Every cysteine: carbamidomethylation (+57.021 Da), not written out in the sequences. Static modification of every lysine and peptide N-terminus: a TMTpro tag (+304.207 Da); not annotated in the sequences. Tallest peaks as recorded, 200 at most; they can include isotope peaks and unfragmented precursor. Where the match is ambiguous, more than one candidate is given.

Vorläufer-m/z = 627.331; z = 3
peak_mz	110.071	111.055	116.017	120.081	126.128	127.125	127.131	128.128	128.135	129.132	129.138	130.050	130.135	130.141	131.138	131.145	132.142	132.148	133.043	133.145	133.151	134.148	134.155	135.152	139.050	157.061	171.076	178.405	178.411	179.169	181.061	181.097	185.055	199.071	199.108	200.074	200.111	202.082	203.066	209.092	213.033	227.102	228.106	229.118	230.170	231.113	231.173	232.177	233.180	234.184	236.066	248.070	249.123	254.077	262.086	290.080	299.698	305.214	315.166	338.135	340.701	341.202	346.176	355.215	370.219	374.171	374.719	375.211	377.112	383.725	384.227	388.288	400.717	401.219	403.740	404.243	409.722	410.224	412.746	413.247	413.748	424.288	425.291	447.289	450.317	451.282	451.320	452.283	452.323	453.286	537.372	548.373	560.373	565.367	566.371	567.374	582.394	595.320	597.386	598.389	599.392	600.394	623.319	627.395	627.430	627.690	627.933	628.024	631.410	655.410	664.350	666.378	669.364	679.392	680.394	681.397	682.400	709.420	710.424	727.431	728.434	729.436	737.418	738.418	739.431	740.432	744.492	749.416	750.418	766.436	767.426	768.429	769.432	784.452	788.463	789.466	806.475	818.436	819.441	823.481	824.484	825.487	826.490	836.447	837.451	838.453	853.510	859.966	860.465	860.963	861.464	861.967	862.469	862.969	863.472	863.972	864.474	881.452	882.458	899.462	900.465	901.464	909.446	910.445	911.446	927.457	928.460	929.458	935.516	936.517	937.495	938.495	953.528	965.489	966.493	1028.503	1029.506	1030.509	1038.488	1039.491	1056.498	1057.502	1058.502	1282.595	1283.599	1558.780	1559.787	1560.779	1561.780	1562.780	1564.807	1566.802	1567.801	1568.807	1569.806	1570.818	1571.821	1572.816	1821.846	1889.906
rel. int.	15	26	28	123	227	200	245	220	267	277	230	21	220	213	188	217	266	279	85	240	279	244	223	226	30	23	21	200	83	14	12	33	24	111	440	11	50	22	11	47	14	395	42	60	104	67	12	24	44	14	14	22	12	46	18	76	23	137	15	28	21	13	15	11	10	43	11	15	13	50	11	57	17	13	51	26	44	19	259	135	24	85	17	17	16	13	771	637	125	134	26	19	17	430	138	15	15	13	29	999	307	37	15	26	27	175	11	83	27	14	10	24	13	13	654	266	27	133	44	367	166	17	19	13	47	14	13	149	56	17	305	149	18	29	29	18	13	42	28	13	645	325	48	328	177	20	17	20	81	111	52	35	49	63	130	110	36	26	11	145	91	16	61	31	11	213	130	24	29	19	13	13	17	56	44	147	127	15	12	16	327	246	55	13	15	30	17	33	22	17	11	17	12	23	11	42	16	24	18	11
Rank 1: FLDSCEPEFK
Estimated confidence: 99%
Other possibilities: none in contention
Modifications: only the fixed ones
Formula: C73[13C]14H132N14[15N]4O25S
Share of listed intensity explained: 80%
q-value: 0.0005
Taxon: Homo sapiens
Neutral mass: 1878.971 Da
Cleavage: one end was not made by the enzyme
Order not shown by the fragments: none
Fragment matches: y2 at 598.389, y1 at 451.320, b3 at 680.394, y4 at 824.484, b1 at 452.283, int EP-28 at 199.108, b2 at 565.367, int EP at 227.102, y3 at 727.431, b6 at 1056.498, y4 isotope at 825.487, y2 isotope at 599.392, b4 at 767.426, reporter ion at 133.151, reporter ion at 132.148, reporter ion at 129.132, reporter ion at 128.135, b3 isotope at 681.397, reporter ion at 132.142, y4^2 at 412.746, b6 isotope at 1057.502, reporter ion at 127.131, reporter ion at 134.148, reporter ion at 133.145, reporter ion at 129.138, reporter ion at 126.128, reporter ion at 135.152, reporter ion at 134.155, reporter ion at 130.135, reporter ion at 128.128, reporter ion at 131.145, reporter ion at 130.141, b5 at 927.457, reporter ion at 127.125, reporter ion at 131.138, y3 isotope at 728.434, b4 isotope at 768.429, b4-18 at 749.416, a6 at 1028.503, a5 at 899.462, b2 isotope at 566.371, intact tag at 305.214, y4^2 isotope at 413.247, b1 isotope at 453.286, y3-18 at 709.420, b5 isotope at 928.460, a6 isotope at 1029.506, y1 isotope at 452.323, immonium F at 120.081, a5 isotope at 900.465, a1 at 424.288, immonium C(cam) at 133.043, int CE at 290.080, b5-18 at 909.446, int LD at 229.118, b4-18 isotope at 750.418, b6 2nd isotope at 1058.502, y4-18^2 at 403.740, int EP-28 isotope at 200.111, y4 2nd isotope at 826.490, int EP-18 at 209.092, a4 at 739.431, y3-18 isotope at 710.424, int PEF at 374.171, int EP isotope at 228.106, y2 2nd isotope at 600.394, b5-18 isotope at 910.445, y5-18 at 935.516, b3 2nd isotope at 682.400, y4-18^2 isotope at 404.243, a2 at 537.372, int DS-18 at 185.055, y4^2 2nd isotope at 413.748, b5 2nd isotope at 929.458, y2^2 at 299.698, int SC at 248.070, y5-18 isotope at 936.517, b4 2nd isotope at 769.432, int CE-28 at 262.086, y3 2nd isotope at 729.436, a1 isotope at 425.291, y5 at 953.528, a5 2nd isotope at 901.464, b8 isotope at 1283.599, a6 2nd isotope at 1030.509, b2 2nd isotope at 567.374, a4 isotope at 740.432, int SCE at 377.112, b8 at 1282.595, y4-18 at 806.475, b6-18 at 1038.488, y3-18^2 at 355.215, int DS at 203.066, b5-18 2nd isotope at 911.446

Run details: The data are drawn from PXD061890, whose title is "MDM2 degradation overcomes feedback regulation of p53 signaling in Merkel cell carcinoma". The sample is from Homo sapiens. Cleavage enzyme: trypsin. The instrument in this experiment was Orbitrap Fusion Lumos; ions were fragmented by HCD.